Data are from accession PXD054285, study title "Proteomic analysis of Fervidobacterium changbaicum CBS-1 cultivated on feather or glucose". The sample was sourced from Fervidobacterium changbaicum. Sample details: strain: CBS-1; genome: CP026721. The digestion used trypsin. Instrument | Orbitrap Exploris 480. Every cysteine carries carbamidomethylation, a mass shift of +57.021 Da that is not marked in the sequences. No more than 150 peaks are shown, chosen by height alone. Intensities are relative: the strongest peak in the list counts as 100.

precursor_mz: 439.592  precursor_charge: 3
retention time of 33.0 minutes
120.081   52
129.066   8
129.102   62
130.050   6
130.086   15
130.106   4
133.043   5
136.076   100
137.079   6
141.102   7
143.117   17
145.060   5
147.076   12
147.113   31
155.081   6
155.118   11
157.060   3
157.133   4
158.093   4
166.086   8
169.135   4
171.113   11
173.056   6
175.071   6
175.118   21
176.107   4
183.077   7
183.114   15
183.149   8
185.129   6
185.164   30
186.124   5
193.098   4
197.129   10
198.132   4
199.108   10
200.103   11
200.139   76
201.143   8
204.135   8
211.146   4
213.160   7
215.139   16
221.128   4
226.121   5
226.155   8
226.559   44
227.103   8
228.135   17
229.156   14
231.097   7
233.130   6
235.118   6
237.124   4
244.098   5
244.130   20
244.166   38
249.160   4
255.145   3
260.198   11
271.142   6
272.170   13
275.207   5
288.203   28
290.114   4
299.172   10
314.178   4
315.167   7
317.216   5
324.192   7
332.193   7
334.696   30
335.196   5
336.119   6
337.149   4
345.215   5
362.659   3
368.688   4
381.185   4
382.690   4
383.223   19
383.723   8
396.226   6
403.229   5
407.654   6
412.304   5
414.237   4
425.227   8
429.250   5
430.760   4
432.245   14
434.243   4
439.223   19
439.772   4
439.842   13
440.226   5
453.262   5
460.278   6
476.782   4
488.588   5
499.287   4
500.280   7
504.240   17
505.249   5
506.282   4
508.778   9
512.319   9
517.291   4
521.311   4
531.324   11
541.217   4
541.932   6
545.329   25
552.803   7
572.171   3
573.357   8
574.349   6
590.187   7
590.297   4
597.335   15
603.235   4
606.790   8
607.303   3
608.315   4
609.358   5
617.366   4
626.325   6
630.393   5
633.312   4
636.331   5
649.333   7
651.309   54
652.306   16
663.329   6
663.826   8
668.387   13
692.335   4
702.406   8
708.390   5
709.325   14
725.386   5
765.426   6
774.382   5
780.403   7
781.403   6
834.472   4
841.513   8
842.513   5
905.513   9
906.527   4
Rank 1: VLAQAM[+15.9949]IKEGLK
Reliability: 75%
Lower-ranked matches: none found
Measured neutral mass: 1315.754 Da
Peak identities: {"129.102": "y1-H2O+", "147.113": "y1+", "185.164": "a2+", "130.086": "y1-NH3+", "260.198": "y2+", "508.778": "y9-NH3++", "905.513": "y8+", "841.513": "y8-CH4SO+", "552.803": "y10++", "213.160": "b2+", "574.349": "y5+", "453.262": "y8++", "609.358": "y11++", "317.216": "y3+", "842.513": "y8-CH4SO+ 13C", "517.291": "y9++", "130.106": "y1-H2O+ 13C", "834.472": "y7+"}